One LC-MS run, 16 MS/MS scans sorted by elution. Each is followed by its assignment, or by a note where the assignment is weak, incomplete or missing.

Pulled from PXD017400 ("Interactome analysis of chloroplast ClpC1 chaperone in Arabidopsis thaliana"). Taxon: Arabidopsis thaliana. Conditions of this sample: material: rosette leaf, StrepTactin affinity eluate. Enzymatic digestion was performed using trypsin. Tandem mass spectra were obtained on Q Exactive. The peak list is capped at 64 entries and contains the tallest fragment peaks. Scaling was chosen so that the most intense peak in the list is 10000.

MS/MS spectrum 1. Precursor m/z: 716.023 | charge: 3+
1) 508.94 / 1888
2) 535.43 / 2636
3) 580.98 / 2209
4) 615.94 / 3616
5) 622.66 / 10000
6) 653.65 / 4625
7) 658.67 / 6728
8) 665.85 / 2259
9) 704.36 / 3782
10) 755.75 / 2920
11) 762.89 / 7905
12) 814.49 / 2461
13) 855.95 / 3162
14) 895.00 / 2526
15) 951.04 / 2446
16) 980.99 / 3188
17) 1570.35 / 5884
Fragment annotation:
| m/z | ion |
|---|---|
| 704.36 | y6 |
| 665.85 | y13^2 |
| 762.89 | y14^2 +H[+57.0215] |
| 855.95 | y16^2 +SV |
| 980.99 | y18^2 +SY |
Best hit: ANSYSVH[+57.0215]GAALGEKEVEATR (0.15) or ANSYSVHGAALGEK[+57.0215]EVEATR (0.15) or ANSYSVHGAALGE[+57.0215]KEVEATR (0.05)

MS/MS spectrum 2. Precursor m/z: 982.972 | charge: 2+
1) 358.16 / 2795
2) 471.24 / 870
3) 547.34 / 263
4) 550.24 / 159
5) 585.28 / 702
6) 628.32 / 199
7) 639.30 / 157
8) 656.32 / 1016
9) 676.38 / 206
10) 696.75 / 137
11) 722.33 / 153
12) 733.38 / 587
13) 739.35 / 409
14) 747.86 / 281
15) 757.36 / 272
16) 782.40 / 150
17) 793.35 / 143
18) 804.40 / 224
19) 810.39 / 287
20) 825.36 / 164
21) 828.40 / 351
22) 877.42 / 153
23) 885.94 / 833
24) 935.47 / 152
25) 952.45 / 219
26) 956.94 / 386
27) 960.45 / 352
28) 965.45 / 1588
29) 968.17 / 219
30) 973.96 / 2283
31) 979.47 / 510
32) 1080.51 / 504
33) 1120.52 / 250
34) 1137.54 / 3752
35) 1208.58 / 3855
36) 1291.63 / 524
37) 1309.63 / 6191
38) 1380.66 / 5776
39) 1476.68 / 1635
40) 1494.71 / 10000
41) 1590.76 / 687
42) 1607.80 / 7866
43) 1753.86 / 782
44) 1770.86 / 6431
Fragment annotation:
| m/z | ion |
|---|---|
| 547.34 | y4 |
| 676.38 | y5 +E |
| 979.47 | y7 +C[+57.0215]E[+14.0157] |
| 1080.51 | y8 +T |
| 1137.54 | y9 +G |
| 1208.58 | y10 +A |
| 1309.63 | y11 +T |
| 1380.66 | y12 +A |
| 1494.71 | y13 +N |
| 747.86 | y13^2 |
| 1607.80 | y14 +L |
| 804.40 | y14^2 |
| 1770.86 | y15 +Y |
| 885.94 | y15^2 |
| 358.16 | b3 +GHY |
| 471.24 | b4 +L |
| 585.28 | b5 +N |
| 656.32 | b6 +A |
| 757.36 | b7 +T |
| 828.40 | b8 +A |
| 1120.52 | y9-NH3 |
| 1291.63 | y11-H2O |
| 1476.68 | y13-H2O |
| 1590.76 | y14-NH3 |
| 877.42 | y15-NH3^2 |
| 639.30 | b6-NH3 |
| 739.35 | b7-H2O |
| 810.39 | b8-H2O |
| 628.32 | a6 |
| 973.96 | prec-H2O^2 |
Best hit: GHYLNATAGTC[+57.0215]E[+14.0157]EMIKR (0.40) or GHYLNATAGTC[+57.0215]E[+14.0157]EMLKR (0.40)

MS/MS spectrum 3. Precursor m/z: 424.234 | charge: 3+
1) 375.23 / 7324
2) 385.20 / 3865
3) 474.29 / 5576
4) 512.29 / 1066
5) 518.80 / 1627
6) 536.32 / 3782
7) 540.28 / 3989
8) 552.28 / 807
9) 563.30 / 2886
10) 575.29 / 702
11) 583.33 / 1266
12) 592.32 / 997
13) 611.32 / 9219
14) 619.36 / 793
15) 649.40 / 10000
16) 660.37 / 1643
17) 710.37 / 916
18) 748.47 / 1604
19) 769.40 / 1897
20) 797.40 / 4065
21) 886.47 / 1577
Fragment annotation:
| m/z | ion |
|---|---|
| 375.23 | y3 +LDK |
| 474.29 | y4 +V |
| 660.37 | y5 +W |
| 518.80 | y8^2 +K[+14.0157]YA |
| 592.32 | y9^2 +F |
| 540.28 | b4 |
| 611.32 | b5 +A |
| 797.40 | b6 +W |
| 583.33 | y9-H2O^2 |
| 512.29 | a4 |
| 769.40 | a6 |
| 563.30 | int(K[+14.0157]YAW) |
Best hit: SFK[+14.0157]YAWVLDK (0.85)

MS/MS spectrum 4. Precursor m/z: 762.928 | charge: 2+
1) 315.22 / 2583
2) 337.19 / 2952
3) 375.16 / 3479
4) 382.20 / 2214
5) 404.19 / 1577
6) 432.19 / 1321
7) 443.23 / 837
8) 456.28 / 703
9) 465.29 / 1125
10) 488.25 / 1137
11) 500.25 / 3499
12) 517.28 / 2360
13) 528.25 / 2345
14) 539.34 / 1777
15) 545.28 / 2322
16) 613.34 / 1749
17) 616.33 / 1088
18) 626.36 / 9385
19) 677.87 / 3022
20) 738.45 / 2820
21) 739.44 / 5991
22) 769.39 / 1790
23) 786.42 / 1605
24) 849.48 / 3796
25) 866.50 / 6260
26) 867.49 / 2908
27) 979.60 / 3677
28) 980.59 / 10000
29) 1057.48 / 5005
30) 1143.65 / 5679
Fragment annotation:
| m/z | ion |
|---|---|
| 626.36 | y6 |
| 739.44 | y7 +L |
| 867.49 | y8 +Q |
| 980.59 | y9 +L |
| 1143.65 | y10 +Y |
| 677.87 | y12^2 +PN |
| 545.28 | b5 |
| 786.42 | b7 +LQ |
| 528.25 | b5-NH3 |
| 769.39 | b7-NH3 |
| 517.28 | a5 |
| 488.25 | int(PNYL) |
Best hit: LGPNYLQLPVN[+0.9840]APK (0.80)

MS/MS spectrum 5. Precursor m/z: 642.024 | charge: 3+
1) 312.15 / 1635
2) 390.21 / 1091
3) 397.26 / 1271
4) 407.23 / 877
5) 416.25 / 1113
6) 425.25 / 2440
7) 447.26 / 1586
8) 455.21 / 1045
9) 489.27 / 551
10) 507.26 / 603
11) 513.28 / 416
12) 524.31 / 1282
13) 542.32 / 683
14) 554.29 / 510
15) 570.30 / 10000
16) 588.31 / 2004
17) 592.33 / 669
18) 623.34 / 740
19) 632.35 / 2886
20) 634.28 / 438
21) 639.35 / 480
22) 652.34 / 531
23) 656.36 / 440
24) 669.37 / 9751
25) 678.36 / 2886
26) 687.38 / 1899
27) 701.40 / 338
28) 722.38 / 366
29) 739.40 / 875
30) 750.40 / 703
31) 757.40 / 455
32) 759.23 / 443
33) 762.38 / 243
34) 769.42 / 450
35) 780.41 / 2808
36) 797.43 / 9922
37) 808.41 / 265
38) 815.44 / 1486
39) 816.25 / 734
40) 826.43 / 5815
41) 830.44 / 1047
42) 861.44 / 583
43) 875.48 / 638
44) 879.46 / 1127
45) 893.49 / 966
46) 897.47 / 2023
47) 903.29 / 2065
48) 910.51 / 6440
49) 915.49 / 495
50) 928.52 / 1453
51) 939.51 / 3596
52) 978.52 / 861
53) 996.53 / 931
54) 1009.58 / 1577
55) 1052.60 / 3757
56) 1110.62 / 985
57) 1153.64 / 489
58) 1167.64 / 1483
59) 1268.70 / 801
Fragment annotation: none
Best hit: unknown

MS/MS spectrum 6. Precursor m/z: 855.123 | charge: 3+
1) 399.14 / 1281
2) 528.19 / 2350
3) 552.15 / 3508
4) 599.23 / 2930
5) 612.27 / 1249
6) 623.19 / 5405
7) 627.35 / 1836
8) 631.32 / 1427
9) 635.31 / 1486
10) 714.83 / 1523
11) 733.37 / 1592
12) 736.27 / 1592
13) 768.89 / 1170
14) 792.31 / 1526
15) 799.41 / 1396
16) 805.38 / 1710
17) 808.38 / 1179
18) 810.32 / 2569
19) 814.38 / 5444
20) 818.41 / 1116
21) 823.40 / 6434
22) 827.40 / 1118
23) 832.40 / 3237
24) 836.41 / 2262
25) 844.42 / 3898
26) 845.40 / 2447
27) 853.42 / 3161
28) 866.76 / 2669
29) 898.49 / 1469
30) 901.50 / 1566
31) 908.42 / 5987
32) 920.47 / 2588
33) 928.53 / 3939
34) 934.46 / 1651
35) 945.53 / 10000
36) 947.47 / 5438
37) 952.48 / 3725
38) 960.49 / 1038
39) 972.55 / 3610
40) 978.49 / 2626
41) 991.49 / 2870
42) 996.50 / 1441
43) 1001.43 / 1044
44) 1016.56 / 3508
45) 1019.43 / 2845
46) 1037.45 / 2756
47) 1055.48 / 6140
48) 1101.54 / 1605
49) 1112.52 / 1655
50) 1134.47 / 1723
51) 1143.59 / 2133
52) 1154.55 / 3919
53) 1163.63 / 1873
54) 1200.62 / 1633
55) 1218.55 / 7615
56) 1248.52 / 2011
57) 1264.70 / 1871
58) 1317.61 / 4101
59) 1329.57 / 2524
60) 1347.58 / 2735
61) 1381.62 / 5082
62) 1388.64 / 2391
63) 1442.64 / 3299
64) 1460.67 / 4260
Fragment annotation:
| m/z | ion |
|---|---|
| 945.53 | y9 |
| 1016.56 | y10 +A |
| 1163.63 | y11 +F |
| 1264.70 | y12 +T |
| 631.32 | b6 |
| 1101.54 | b10 |
| 1200.62 | b11 +V |
| 799.41 | b7-NH3 |
| 952.48 | b9-H2O |
Best hit: VETGMIK[+57.0215]PGMVVTFAPTGLTTEVK (0.15) or [+57.0215]-VETGMIKPGMVVTFAPTGLTTEVK (0.10) or VETGMIKPGM[+57.0215]VVTFAPTGLTTEVK (0.05)

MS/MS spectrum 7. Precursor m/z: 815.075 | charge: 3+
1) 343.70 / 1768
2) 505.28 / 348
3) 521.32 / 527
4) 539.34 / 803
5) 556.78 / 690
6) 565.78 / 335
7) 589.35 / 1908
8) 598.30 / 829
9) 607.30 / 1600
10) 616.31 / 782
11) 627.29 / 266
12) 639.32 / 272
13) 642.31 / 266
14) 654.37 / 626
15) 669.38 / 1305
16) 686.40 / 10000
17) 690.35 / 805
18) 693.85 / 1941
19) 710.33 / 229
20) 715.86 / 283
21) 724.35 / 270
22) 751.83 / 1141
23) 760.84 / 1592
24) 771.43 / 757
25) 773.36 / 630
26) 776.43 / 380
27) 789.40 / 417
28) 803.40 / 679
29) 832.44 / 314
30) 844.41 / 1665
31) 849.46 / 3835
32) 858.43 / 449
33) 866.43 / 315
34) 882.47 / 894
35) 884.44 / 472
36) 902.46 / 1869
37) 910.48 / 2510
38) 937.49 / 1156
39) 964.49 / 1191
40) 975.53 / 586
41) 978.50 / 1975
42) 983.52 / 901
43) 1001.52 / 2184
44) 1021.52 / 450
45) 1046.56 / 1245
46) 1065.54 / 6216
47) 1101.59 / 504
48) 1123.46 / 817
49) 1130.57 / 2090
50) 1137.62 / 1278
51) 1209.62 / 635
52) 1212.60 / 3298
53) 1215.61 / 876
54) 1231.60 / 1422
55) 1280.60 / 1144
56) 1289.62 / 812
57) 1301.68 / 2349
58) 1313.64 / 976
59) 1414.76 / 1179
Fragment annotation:
| m/z | ion |
|---|---|
| 589.35 | y5 |
| 686.40 | y6 +P |
| 343.70 | y6^2 |
| 849.46 | y7 +Y |
| 978.50 | y8 +E |
| 1065.54 | y9 +S |
| 1212.60 | y10 +F |
| 1313.64 | y11 +T |
| 902.46 | b8 |
| 1001.52 | b9 +V |
| 1130.57 | b10 +E |
| 565.78 | b10^2 |
| 1231.60 | b11 +T |
| 616.31 | b11^2 |
| 669.38 | y6-NH3 |
| 832.44 | y7-NH3 |
| 598.30 | y10-NH3^2 |
| 639.32 | b6-NH3 |
| 884.44 | b8-H2O |
| 983.52 | b9-H2O |
| 556.78 | b10-H2O^2 |
| 607.30 | b11-H2O^2 |
| 724.35 | b13-H2O^2 |
Best hit: MTPTKPM[+15.9949]VVETFSEYPPLGRF (0.70) or M[+15.9949]TPTKPMVVETFSEYPPLGRF (0.20)

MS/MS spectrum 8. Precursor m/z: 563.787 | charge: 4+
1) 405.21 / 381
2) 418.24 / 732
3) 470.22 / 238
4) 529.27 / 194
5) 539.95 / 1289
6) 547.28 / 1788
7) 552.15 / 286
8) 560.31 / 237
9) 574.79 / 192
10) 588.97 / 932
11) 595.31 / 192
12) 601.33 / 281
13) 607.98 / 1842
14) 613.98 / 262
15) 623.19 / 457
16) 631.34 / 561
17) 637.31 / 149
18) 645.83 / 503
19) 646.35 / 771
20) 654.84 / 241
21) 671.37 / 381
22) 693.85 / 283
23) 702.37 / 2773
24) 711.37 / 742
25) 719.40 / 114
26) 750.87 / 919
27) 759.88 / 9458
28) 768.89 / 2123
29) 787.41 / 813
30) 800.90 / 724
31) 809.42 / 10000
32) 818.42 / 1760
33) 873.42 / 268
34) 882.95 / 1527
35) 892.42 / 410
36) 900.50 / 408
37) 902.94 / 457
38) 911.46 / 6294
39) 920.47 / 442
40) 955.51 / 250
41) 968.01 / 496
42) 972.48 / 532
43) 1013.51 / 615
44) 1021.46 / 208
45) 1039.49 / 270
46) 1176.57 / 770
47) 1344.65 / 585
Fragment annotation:
| m/z | ion |
|---|---|
| 418.24 | y3 +KDR |
| 547.28 | y4 +E |
| 646.35 | y5 +V |
| 809.42 | y6 +Y |
| 405.21 | y6^2 |
| 1021.46 | y8 +D[-18.0106]D |
| 645.83 | y10^2 +LR |
| 702.37 | y11^2 +L |
| 759.88 | y12^2 +D |
| 539.95 | y13^3 +V |
| 882.95 | y14^2 +F |
| 588.97 | y14^3 |
| 911.46 | y15^2 +G |
| 607.98 | y15^3 |
| 968.01 | y16^2 +L |
| 1039.49 | b18^2 |
| 529.27 | y4-H2O |
| 637.31 | y10-NH3^2 |
| 693.85 | y11-NH3^2 |
| 750.87 | y12-H2O^2 |
| 800.90 | y13-NH3^2 |
| 902.94 | y15-NH3^2 |
| 470.22 | b5-H2O |
Best hit: ESTLGFVDLLRD[-18.0106]DYVEKDR (0.35) or ESTLGFVDLLRDD[-18.0106]YVEKDR (0.30) or ESTLGFVD[-18.0106]LLRDDYVEKDR (0.15)

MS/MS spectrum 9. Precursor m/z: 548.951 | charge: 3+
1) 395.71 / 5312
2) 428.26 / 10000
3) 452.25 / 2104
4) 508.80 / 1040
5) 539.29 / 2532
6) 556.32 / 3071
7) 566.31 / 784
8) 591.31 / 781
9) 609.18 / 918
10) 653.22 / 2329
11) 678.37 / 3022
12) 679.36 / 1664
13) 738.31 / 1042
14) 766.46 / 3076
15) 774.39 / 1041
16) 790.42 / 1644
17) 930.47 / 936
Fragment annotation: none
Best hit: no reliable match

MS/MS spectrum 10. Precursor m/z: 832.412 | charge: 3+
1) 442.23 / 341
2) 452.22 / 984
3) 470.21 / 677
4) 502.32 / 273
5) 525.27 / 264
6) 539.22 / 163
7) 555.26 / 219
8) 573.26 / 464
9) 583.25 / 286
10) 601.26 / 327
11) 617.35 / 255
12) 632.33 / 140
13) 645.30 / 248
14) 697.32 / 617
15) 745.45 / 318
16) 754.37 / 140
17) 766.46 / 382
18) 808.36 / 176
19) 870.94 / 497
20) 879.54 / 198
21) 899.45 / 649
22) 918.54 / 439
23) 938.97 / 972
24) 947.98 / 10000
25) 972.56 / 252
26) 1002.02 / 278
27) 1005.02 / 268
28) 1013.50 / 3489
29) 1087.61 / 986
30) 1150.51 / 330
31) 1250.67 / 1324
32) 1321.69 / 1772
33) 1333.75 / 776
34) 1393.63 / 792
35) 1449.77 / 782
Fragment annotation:
| m/z | ion |
|---|---|
| 502.32 | y4 |
| 617.35 | y5 +D |
| 745.45 | y6 +K |
| 972.56 | y8 +NI |
| 1087.61 | y9 +D |
| 1250.67 | y10 +Y |
| 1321.69 | y11 +A |
| 1449.77 | y12 +Q |
| 870.94 | y15^2 +GSF |
| 899.45 | y16^2 +G |
| 947.98 | y17^2 +P |
| 1013.50 | y18^2 +M |
| 601.26 | b6 |
| 938.97 | y17-H2O^2 |
| 452.22 | b5-H2O |
| 583.25 | b6-H2O |
Best hit: N[+0.9840]GPSLMPGGSFQAYDNIKDILEK (0.90)

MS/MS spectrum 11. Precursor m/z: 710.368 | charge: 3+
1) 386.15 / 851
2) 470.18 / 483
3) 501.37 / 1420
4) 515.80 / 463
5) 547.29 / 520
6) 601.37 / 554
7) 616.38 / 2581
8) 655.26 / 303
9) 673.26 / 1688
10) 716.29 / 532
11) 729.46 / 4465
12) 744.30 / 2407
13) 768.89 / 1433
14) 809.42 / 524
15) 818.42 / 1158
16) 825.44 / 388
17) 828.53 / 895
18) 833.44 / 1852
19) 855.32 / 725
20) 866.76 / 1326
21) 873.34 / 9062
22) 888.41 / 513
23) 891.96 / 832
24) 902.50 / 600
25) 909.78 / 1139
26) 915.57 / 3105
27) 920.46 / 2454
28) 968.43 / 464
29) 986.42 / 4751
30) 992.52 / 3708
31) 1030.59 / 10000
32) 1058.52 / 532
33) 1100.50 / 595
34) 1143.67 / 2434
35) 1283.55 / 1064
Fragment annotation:
| m/z | ion |
|---|---|
| 616.38 | y5 |
| 729.46 | y6 +L |
| 828.53 | y7 +V |
| 915.57 | y8 +S |
| 1030.59 | y9 +D |
| 515.80 | y9^2 |
| 1143.67 | y10 +I |
| 673.26 | b6 |
| 744.30 | b7 +A |
| 873.34 | b8 +E |
| 986.42 | b9 +L |
| 855.32 | b8-H2O |
| 1283.55 | b12-H2O |
Best hit: [+27.9949]-GHYTEGAELIDSVLDVVRK (0.80)

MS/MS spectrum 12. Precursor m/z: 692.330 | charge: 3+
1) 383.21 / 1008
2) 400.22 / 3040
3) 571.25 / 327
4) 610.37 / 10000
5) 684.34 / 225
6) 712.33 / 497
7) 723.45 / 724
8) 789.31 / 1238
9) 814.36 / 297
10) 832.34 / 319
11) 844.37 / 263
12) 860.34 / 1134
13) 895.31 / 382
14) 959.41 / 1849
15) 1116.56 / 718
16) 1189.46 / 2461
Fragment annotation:
| m/z | ion |
|---|---|
| 400.22 | y3 +PQR |
| 610.37 | y5 +PI |
| 723.45 | y6 +I |
| 1116.56 | y9 +DDY |
| 789.31 | b6 |
| 860.34 | b7 +A |
| 959.41 | b8 +V |
| 1189.46 | b10 +DD |
| 832.34 | a7 |
Best hit: IYELMDAVDDYIPIPQR plus an aluminium ion in place of three protons (+23.958 Da), site not determined (0.40)

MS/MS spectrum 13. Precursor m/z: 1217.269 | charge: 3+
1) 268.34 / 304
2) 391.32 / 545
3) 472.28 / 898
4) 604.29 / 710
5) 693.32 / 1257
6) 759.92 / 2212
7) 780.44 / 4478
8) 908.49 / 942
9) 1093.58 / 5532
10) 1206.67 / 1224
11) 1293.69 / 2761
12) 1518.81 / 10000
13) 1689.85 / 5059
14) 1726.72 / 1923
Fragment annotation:
| m/z | ion |
|---|---|
| 780.44 | y6 |
| 1093.58 | y9 +GQQ |
| 1206.67 | y10 +L |
| 1293.69 | y11 +S |
| 1518.81 | y13 +PQ |
| 693.32 | b6 |
Best hit: TNKDAYPFDEIIYC[+57.0215]NIGNPQSLGQQPITFFR isolated at M+3 (0.90)

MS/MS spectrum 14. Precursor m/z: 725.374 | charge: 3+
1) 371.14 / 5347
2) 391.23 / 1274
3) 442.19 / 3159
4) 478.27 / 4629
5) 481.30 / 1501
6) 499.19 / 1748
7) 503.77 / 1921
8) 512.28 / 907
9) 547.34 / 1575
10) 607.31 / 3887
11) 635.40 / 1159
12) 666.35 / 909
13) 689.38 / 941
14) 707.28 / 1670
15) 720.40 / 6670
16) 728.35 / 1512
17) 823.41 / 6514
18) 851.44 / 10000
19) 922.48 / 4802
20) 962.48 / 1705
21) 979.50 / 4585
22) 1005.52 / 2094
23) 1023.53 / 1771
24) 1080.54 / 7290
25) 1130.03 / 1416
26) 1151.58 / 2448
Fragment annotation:
| m/z | ion |
|---|---|
| 391.23 | y3 +MIK |
| 478.27 | y4 +S |
| 607.31 | y5 +E |
| 720.40 | y6 +L |
| 851.44 | y7 +M |
| 979.50 | y8 +Q |
| 1080.54 | y9 +T |
| 1151.58 | y10 +A |
| 371.14 | b3 +C[+57.0215]N[-17.0265]L |
| 499.19 | b5 +AG |
| 823.41 | b8 +KPV |
| 922.48 | b9 +V |
| 1023.53 | b10 +T |
| 512.28 | b10^2 |
| 962.48 | y8-NH3 |
| 1005.52 | b10-H2O |
Best hit: C[+57.0215]N[-17.0265]LAGKPVVTATQMLESMIK (0.75)

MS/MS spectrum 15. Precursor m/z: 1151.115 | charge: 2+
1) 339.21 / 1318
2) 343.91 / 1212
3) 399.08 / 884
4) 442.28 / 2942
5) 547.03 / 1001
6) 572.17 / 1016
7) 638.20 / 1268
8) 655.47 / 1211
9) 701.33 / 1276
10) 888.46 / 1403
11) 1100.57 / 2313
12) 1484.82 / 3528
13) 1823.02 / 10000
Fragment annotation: none
Best hit: not identified

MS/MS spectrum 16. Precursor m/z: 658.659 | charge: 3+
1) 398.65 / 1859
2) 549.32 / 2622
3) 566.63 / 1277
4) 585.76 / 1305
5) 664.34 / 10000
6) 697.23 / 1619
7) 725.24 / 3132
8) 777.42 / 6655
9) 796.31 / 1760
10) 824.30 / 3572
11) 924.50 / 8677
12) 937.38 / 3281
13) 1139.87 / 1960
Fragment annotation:
| m/z | ion |
|---|---|
| 549.32 | y4 |
| 664.34 | y5 +D |
| 777.42 | y6 +I |
| 924.50 | y7 +F |
| 725.24 | b6 |
| 824.30 | b7 +V |
| 937.38 | b8 +L |
| 796.31 | a7 |
Best hit: DVNEQDVLLFIDNIFR with an aluminium ion in place of three protons (+23.958 Da) (unlocalised) (0.40)